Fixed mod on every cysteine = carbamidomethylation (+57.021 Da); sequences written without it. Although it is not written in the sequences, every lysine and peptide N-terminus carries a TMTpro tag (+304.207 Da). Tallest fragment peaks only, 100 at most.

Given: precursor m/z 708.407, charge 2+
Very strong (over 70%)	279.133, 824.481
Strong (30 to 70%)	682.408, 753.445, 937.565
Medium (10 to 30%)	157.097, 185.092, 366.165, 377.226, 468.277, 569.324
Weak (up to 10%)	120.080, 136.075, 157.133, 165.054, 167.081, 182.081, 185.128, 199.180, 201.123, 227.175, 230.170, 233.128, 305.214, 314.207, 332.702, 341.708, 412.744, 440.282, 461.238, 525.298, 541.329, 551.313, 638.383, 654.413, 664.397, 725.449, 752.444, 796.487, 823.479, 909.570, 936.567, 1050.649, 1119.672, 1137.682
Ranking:
- YTIAALLSPY: high
Modifications: only the fixed ones
Monoisotopic mass: 1414.8033 Da
Share of listed intensity explained: 91%
Bonds covered: 9 of 9
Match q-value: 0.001
Measured neutral mass: 1414.799 Da
Peptide ends: one end was not made by the enzyme
Residues whose order the peaks leave open: none
Fragment annotation: {"182.08": "y1", "279.13": "y2", "366.17": "y3", "468.28": "b1", "569.32": "b2", "682.41": "b3", "753.45": "b4", "824.48": "b5", "937.57": "b6", "1050.65": "b7", "1137.68": "b8", "461.24": "y4-18", "551.31": "b2-18", "664.40": "b3-18", "1119.67": "b8-18", "440.28": "a1", "541.33": "a2", "654.41": "a3", "725.45": "a4", "796.49": "a5", "909.57": "a6", "157.10": "internal-SP-28", "157.13": "internal-IA-28", "167.08": "internal-SP-18", "185.09": "internal-SP", "185.13": "internal-IA", "199.18": "internal-LL-28", "201.12": "internal-LS", "227.18": "internal-LL", "314.21": "internal-LLS", "136.08": "immonium Y", "305.21": "intact tag"}

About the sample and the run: Sample origin: Homo sapiens. The digest was prepared with trypsin. Instrument = Orbitrap Exploris 480; fragmentation = HCD.